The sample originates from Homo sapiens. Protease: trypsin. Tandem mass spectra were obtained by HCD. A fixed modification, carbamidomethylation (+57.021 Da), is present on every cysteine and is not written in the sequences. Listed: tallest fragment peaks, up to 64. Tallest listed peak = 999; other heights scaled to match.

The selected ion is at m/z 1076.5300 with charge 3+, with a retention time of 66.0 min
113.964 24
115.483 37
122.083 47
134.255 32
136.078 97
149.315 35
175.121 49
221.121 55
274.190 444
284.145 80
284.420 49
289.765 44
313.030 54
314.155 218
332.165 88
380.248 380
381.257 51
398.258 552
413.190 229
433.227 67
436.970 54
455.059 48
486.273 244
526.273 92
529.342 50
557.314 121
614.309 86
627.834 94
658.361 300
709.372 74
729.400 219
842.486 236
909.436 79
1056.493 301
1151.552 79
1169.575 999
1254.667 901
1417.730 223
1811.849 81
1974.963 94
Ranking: {"HLSASMGGSVEIPFSFYYPWELATAPDVR": "90%"}
Formula: C150H215N35O43S | Precursor error: +7.7 ppm | Cleavages seen: 12 of 28 | Source protein: Paired immunoglobulin-like type 2 receptor alpha (PILRA, Q9UKJ1) | Protein positions: 40-68 | Organism: Homo sapiens | Observed mass: 3226.568 Da
Peak identities: 136.078 [immonium Y]; 175.121 [y1]; 274.190 [y2]; 284.145 [PW internal]; 314.155 [b6^2]; 332.165 [PFS internal]; 413.190 [PWE internal]; 486.273 [y4]; 526.273 [PWEL internal]; 557.314 [y5]; 627.834 [y11^2]; 658.361 [y6]; 709.372 [y12^2]; 729.400 [y7]; 842.486 [y8]; 909.436 [b10-H2O]; 1056.493 [b11]; 1169.575 [b12]; 1254.667 [y11]; 1417.730 [y12]